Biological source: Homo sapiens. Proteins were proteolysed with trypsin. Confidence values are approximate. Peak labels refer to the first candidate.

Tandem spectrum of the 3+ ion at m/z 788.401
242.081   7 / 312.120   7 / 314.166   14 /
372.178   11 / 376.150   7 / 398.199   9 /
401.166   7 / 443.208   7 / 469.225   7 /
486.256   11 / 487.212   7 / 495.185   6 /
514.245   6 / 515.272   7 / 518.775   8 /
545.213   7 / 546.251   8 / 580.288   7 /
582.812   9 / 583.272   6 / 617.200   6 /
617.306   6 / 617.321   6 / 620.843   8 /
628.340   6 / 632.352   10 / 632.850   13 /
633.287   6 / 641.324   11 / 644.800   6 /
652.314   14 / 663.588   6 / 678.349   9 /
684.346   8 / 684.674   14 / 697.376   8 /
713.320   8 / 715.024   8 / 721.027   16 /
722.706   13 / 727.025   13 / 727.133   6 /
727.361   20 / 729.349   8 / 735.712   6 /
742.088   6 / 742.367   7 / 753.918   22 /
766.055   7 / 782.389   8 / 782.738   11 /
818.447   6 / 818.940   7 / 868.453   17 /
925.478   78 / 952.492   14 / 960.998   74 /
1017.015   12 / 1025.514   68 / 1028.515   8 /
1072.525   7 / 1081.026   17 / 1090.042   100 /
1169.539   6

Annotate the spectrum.
652.314 = y4, 518.775 = y7(2+), 582.812 = y8(2+), 632.352 = y9(2+), 868.453 = y13(2+), 925.478 = y14(2+), 960.998 = y15(2+), 1025.514 = y16(2+), 1090.042 = y17(2+), 727.025 = y17(3+), 314.166 = b3, 443.208 = b4, 514.245 = b5, 729.349 = b7, 952.492 = y15-17(2+), 1017.015 = y16-17(2+), 1081.026 = y17-18(2+), 782.389 = precursor-18(3+), 782.738 = precursor-17(3+), 632.850 = y9(2+) 13C, 727.361 = y17(3+) 13C

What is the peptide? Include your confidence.
ALEEANTELEVKIRDWYQR
Conf.: very high